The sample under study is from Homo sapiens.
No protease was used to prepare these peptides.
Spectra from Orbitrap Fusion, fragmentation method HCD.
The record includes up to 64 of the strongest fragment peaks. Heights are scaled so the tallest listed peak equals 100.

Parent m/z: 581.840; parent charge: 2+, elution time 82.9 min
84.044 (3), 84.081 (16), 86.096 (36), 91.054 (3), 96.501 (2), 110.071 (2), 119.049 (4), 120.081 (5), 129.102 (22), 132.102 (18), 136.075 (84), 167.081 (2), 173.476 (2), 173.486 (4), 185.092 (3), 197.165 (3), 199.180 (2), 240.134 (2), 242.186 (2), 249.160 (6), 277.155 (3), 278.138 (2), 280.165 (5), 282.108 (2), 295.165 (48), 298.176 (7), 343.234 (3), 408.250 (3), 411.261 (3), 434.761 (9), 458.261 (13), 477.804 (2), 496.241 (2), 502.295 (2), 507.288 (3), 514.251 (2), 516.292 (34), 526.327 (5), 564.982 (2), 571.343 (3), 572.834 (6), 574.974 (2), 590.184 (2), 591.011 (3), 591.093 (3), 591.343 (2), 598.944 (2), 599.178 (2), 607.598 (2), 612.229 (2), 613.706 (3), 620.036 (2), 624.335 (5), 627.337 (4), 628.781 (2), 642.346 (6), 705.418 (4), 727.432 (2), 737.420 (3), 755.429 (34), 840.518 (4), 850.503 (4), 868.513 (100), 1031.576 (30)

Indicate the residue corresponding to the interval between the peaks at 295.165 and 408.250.
The residue mass of leucine or isoleucine (L/I) is 113.084, which matches the gap of 113.085.

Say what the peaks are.
868.513 [b(8)]; 136.075 [immonium Y]; 295.165 [y(2)]; 86.096 [immonium L/I]; 516.292 [b(9)²⁺]; 755.429 [b(7)]; 1031.576 [b(9)]; 132.102 [y(1)]; 84.081 [immonium K-NH3]; 458.261 [b(4)]; 434.761 [b(8)²⁺]; 298.176 [int(PSL)]; 642.346 [b(6)]; 572.834 [precursor-H2O²⁺]; 280.165 [int(PSL-H2O)]; 624.335 [b(6)-H2O]; 850.503 [b(8)-H2O]; 705.418 [y(6)]; 840.518 [a(8)]; 185.092 [int(PS)]; 411.261 [int(PSLL)]; 408.250 [y(3)]; 343.234 [b(3)]; 277.155 [y(2)-H2O]; 737.420 [b(7)-H2O]; 507.288 [b(9)-H2O²⁺]; 727.432 [a(7)]; 242.186 [b(2)]; 167.081 [int(PS-H2O)]

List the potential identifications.
- KLTDPSLLYL | 0.99

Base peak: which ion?
The signal at m/z 868.513 corresponds to b(8), namely the first 8 residues (KLTDPSLL), charge 1+.

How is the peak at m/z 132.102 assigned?
The peak at m/z 132.102 is the ion y(1), which here means the last residue (L), charge 1+.

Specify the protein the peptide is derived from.
Exocyst complex component 3 (EXOC3, O60645), residues 667 to 676.